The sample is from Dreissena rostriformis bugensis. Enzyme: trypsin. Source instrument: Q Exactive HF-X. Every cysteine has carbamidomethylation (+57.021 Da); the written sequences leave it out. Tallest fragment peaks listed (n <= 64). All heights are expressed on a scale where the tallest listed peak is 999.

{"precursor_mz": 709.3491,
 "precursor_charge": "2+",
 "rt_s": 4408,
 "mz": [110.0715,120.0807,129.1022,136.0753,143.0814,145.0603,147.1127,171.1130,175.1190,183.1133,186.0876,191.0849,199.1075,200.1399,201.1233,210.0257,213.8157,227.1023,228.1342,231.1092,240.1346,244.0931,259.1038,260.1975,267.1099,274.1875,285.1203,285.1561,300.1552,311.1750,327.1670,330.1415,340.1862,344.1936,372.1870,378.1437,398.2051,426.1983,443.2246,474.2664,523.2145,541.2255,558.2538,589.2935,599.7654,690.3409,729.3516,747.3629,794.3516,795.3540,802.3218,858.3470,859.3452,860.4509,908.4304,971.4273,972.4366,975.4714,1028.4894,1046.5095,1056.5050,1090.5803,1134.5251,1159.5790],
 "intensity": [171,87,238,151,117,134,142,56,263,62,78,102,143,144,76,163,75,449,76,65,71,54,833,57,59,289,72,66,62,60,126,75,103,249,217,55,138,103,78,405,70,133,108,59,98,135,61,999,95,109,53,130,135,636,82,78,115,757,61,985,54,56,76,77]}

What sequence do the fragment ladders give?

Precursor m/z = 709.3491, charge = 2+, neutral mass = 1416.684 Da.

y series, reading in from the C-terminus, initial value water plus a proton (19.018):
y1 175.1190: +156.1012 = R
y2 274.1875: +99.0685 = V
y4 474.2664: +200.0789 = a gap that fits A + E (order open)
y5 589.2935: +115.0271 = D
y6 690.3409: +101.0474 = T
y7 747.3629: +57.0220 = G
y8 860.4509: +113.0880 = L/I
y9 975.4714: +115.0205 = D
y10 1046.5095: +71.0381 = A
Last y ion to MH+: 371.18 = a stretch of undetermined residues

b ladder from the N-terminus, baseline proton = 1.007:
b2 145.0603: +144.0530 = a gap that fits G + S (order open)
b3 259.1038: +114.0435 = N
b4 372.1870: +113.0832 = L/I
b5 443.2246: +71.0376 = A
b6 558.2538: +115.0292 = D

Putting the steps together: [gap 144.0530]NLADLGTD[gap 200.0789]VR. This is not a full sequence. Mass does not tell L from I, so L stands for either.

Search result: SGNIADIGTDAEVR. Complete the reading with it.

SG accounts for the 144.0530 gap (calc. 144.053).
AE accounts for the 200.0789 gap (calc. 200.080).
Its calculated mass is 1416.684 Da, and the precursor gives 1416.684.

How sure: 0.99
Fragment ions: 175.1190 = y1, 274.1875 = y2, 474.2664 = y4, 589.2935 = y5, 690.3409 = y6, 747.3629 = y7, 860.4509 = y8, 975.4714 = y9, 1046.5095 = y10, 145.0603 = b2, 259.1038 = b3, 372.1870 = b4, 443.2246 = b5, 558.2538 = b6, 729.3516 = y7-H2O, 426.1983 = b5-NH3, 541.2255 = b6-NH3, 231.1092 = a3, 344.1936 = a4, 171.1130 = int IG, 200.1399 = int NI-CO, 228.1342 = int NI, 285.1561 = int GNI, 300.1552 = int IAD